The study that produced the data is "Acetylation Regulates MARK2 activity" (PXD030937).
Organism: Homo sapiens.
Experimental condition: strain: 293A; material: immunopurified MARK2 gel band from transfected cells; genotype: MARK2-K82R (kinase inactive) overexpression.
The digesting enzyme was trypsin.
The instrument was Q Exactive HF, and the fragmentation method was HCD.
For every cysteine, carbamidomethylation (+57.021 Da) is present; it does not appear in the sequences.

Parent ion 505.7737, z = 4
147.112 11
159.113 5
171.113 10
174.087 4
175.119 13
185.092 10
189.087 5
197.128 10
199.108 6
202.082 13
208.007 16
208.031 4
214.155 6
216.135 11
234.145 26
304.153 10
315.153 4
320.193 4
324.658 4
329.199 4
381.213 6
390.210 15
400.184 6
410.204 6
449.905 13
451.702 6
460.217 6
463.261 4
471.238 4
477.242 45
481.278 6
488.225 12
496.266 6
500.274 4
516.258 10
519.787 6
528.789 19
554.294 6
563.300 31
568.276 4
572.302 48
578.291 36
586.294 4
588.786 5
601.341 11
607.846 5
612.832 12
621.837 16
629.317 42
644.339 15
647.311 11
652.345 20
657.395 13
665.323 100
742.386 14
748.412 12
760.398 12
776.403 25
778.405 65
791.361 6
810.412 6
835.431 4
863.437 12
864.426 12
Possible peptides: {"KKTTPTPSTNSVLSTSTNR": "99%"}
Elemental formula: C83H146N26O32
Precursor error: +3.0 ppm
Share of listed intensity explained: 57%
Protein: Serine/threonine-protein kinase MARK2 (MARK2, Q7KZI7)
Protein's organism: Homo sapiens
Precursor neutral mass: 2019.066 Da
Marked peaks:
171.113: b3-NH3²⁺
174.087: int NS-CO
175.119: y1
185.092: int PS
189.087: int ST
199.108: int TP
202.082: int NS
320.193: b6-H2O²⁺
329.199: b6²⁺
390.210: y3
400.184: int PSTN
460.217: y4-NH3
477.242: y4
519.787: b10-H2O²⁺
528.789: b10²⁺
563.300: b11-H2O²⁺
572.302: b11²⁺
578.291: y5
612.832: b12-H2O²⁺
621.837: b12²⁺
647.311: y6-H2O
657.395: b6
665.323: y6
760.398: y7-H2O
778.405: y7